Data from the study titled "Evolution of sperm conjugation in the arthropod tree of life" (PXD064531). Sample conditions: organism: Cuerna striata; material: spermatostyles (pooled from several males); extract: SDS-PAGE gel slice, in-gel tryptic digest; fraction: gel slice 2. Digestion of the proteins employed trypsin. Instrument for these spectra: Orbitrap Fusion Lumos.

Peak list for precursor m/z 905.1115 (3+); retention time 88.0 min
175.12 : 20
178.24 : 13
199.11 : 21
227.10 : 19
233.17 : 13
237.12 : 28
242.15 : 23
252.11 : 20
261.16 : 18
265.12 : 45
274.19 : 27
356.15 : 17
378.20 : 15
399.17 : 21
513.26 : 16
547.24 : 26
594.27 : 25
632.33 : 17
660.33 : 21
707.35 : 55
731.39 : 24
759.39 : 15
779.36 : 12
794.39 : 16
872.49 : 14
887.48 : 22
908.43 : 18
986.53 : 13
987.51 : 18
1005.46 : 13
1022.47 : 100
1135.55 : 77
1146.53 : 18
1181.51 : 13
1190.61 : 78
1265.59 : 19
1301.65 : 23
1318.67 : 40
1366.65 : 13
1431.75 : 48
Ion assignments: b2 at 252.11, y2 at 261.16, b5 at 594.27, b6 at 707.35, b7 at 794.39, b8 at 908.43, b9 at 1022.47, b10 at 1135.55, y10 at 1146.53, b11-NH3 at 1265.59
Possible identities:
1) (+57.02)-GHLDNISNNLFLTATNAENNELNK | 30%
2) GH(+57.02)LDNISNNLFLTATNAENNELNK | 10%
Positional isomers that this scan does not fully resolve.